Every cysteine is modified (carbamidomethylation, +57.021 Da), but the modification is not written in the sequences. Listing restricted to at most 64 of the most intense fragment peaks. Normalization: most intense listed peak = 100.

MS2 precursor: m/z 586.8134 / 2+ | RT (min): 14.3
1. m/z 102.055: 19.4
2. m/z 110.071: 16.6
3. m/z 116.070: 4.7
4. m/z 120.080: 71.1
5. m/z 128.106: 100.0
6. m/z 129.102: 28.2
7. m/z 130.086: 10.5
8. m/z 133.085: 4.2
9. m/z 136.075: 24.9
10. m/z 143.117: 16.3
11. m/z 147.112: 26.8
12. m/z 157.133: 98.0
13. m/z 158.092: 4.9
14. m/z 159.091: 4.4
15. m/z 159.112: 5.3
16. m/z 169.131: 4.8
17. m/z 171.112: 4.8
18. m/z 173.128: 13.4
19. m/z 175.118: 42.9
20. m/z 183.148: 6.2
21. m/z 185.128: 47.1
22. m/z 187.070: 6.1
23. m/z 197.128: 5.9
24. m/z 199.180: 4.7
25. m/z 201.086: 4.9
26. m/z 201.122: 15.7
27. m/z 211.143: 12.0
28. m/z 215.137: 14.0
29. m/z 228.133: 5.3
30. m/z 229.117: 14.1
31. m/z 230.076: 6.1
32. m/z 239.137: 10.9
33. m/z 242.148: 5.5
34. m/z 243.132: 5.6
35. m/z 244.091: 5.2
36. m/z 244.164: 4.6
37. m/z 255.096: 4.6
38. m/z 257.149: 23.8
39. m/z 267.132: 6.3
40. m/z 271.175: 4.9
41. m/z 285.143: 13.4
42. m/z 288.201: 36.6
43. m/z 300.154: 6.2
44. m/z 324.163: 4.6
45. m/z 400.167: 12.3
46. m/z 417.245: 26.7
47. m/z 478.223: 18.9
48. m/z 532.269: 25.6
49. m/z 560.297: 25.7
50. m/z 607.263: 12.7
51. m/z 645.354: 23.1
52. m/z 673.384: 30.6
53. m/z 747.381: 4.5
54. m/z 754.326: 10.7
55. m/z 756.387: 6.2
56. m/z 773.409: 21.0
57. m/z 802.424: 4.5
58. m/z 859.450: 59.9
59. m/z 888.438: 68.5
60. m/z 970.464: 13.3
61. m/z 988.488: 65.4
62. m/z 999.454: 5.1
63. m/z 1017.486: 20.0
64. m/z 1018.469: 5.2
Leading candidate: ALEGELE(+14.02)ELR
Est. probability: 85%
Elemental formula: C50H85N13O19
Explained intensity: 38%
Backbone bonds with an ion: 8 of 9
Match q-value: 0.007
Taxon: Dictyostelium discoideum
Measured neutral mass: 1171.612 Da
Order not fixed by the main ion series: A1-L2
Fragment annotation: 102.055 = imm(E), 157.133 = a2, 158.092 = y1-17, 175.118 = y1, 185.128 = b2, 271.175 = y2-17, 288.201 = y2, 300.154 = int(LEG), 417.245 = y3, 560.297 = y4, 673.384 = y5, 802.424 = y6, 859.450 = y7, 988.488 = y8

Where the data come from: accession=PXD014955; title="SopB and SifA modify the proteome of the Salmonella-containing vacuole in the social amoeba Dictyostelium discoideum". Species in the dataset: Dictyostelium discoideum and Salmonella enterica subsp. enterica serovar Typhimurium str. 14028S. Recorded for this sample: fraction: gel slice 3. The sample was digested using trypsin. Measured on Q Exactive (HCD).